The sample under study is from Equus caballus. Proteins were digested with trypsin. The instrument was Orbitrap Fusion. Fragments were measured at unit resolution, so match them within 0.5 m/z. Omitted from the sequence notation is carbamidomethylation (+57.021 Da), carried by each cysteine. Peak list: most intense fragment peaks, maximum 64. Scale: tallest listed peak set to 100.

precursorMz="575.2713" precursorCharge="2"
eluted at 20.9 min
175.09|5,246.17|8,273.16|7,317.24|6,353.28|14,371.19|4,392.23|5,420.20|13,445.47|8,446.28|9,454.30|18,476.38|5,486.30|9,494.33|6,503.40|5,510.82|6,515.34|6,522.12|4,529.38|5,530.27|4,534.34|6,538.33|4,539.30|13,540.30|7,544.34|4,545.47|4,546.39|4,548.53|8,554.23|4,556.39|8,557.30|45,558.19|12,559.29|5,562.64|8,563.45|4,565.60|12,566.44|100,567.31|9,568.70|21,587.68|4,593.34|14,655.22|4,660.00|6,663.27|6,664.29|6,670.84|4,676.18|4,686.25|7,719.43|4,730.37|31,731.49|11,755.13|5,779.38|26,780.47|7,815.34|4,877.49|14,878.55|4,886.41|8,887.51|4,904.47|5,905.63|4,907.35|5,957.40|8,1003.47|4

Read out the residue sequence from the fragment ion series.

The precursor ion at m/z 575.2713 carries charge 2+, so its neutral mass is 1148.528 Da.

y ions read from the C-terminal end; the starting point is water plus a proton (19.018):
y1 175.09: +156.07 = R
y2 246.17: +71.08 = A
y3 317.24: +71.07 = A
y4 446.28: +129.04 = E
y5 593.34: +147.06 = possibly F, or M(+15.99)
y6 779.38: +186.04 = W
y7 907.35: +127.97 = K/Q
Subtract the last y ion from the whole peptide (MH+): 242.19 = possibly E + L/I, or K/Q + N (order not shown)

The b ions, taken from the N-terminus, build up from a proton (1.007):
b? 371.19: +370.18 = a gap (residues unknown)
b? 557.30: +186.11 = W
b? 904.47: +347.17 = a gap (residues unknown)
End of the b ladder to MH+ - H2O: 227.05 = possibly A + R, or K/Q + V, or L/I + N (order not shown)

The steps fix [gap 242.19](K/Q)W[gap 147.06]EAAR, where a mass stands for residues that they leave open.

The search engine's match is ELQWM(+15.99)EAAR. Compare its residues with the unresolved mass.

- EL: calculated 242.127, observed 242.19
- M(+15.99): calculated 147.035, observed 147.06
The peptide's calculated mass is 1148.528 Da.

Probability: 0.99
Identified fragments: p-H2O++ at 566.44; b(4)+ at 557.30; y(6)+ at 779.38; y(7)++ at 454.30; b(3)-H2O+ at 353.28; y(5)+ at 593.34; b(4)-H2O+ at 539.30; b(4)+ isotope at 558.19; y(4)+ at 446.28; b(8)-H2O+ at 957.40; y(2)+ at 246.17; b(7)-H2O+ at 886.41; y(6)+ isotope at 780.47; b(5)-H2O+ at 686.25; y(8)++ at 510.82; y(3)+ at 317.24; y(7)+ at 907.35; b(7)+ at 904.47; y(1)+ at 175.09; y(8)-NH3+ at 1003.47; b(3)+ at 371.19; b(6)-H2O+ at 815.34